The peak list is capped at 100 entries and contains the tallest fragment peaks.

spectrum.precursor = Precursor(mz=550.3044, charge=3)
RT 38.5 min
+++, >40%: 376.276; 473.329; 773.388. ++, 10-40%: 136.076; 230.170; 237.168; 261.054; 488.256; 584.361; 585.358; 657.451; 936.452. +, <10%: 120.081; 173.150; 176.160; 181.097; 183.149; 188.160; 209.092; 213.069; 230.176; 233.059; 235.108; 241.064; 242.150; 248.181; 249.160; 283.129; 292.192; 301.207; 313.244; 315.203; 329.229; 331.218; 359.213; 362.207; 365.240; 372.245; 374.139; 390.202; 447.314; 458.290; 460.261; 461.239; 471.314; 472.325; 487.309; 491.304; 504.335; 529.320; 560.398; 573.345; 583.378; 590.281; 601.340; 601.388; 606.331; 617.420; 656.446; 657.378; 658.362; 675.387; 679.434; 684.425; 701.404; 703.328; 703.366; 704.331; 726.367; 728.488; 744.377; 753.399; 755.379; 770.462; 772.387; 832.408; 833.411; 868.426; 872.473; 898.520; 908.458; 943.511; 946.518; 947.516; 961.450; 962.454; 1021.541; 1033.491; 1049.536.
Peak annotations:
376.276,y1
504.335,y2
617.420,y3
390.202,b1
461.239,b2
590.281,b3
703.366,b4
832.408,b5
961.450,b6
487.309,y2-NH3
362.207,a1
230.170,whole tag
Peptide candidates:
* (+229.16)-C(+57.02)AELEEALQK(+229.16) [90%]
Monoisotopic mass: 1647.8908 Da
Precursor mass error: +0.4 ppm
Backbone bonds with an ion: 9 of 9
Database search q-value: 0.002
From protein: Citron rho-interacting kinase (Cit, E9PSL7)
Stretches of unproven order: none
Likely also present: (+229.16)-EELGDYLQPK(+229.16) (3+), giving y2 473.329, b2 488.256, b3 601.340, y3 601.388, b4 658.362, b5 773.388, b6 936.452, b7 1049.536

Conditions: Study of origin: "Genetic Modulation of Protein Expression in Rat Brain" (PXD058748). Derived from Rattus norvegicus. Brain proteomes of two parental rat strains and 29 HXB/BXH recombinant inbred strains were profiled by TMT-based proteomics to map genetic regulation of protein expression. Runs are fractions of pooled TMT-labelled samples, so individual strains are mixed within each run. Conditions of this sample: material: whole brain. The sample was digested using trypsin. Instrument = Orbitrap Fusion; fragmentation = HCD.